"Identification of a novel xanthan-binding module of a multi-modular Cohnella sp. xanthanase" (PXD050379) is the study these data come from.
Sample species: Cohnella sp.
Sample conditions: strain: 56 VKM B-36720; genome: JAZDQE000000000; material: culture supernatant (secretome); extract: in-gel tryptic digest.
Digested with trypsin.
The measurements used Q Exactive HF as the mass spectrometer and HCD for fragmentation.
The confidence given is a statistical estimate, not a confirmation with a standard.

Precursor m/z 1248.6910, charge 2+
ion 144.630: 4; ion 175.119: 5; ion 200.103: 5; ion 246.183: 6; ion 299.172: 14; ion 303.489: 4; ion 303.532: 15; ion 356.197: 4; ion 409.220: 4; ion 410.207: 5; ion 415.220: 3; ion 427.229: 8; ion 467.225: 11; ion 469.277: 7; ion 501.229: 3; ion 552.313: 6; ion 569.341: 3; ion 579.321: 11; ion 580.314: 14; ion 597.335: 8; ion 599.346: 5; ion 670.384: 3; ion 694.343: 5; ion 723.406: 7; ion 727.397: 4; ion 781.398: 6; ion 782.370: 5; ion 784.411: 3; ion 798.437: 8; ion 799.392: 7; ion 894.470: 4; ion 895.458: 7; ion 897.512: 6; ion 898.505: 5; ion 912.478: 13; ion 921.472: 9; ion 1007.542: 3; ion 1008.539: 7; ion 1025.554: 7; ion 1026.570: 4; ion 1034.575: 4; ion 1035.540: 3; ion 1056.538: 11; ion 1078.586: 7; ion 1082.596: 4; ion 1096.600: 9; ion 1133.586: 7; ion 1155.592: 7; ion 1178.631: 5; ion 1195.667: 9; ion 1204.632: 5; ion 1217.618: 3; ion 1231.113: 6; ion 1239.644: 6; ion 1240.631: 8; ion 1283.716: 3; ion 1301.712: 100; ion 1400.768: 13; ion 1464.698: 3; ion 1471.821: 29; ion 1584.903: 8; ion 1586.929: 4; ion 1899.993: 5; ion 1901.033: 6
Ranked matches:
#1 QAVQGISDLIAVPGLINLDFADVK | confident
PTMs: none | Theoretical neutral mass: 2495.3635 Da | Precursor mass error: +1.6 ppm | Explained intensity: 70% | Residues the ladder does not order: Q1-A2, G5-I6, S7-D8, P13-I16, N17-L18, F20-D22, V23-K24
Matched peaks: 200.103 b2, 246.183 y2, 299.172 b3, 409.220 b4-H2O, 410.207 b4-NH3, 415.220 y4-NH3, 427.229 b4, 467.225 b5-NH3, 569.341 a6, 579.321 y5, 580.314 b6-NH3, 597.335 b6, 694.343 y6, 727.397 y14-H2O^2, 781.398 b8-H2O, 782.370 b8-NH3, 799.392 b8, 894.470 b9-H2O, 895.458 b9-NH3, 898.505 y17-NH3^2, 912.478 b9, 921.472 y8, 1007.542 b10-H2O, 1008.539 b10-NH3, 1025.554 b10, 1026.570 y20-H2O^2, 1078.586 b11-H2O, 1096.600 b11, 1178.631 b12-NH3, 1195.667 b12, 1283.716 y12-H2O, 1301.712 y12, 1400.768 y13, 1471.821 y14, 1584.903 y15, 1901.033 b19-NH3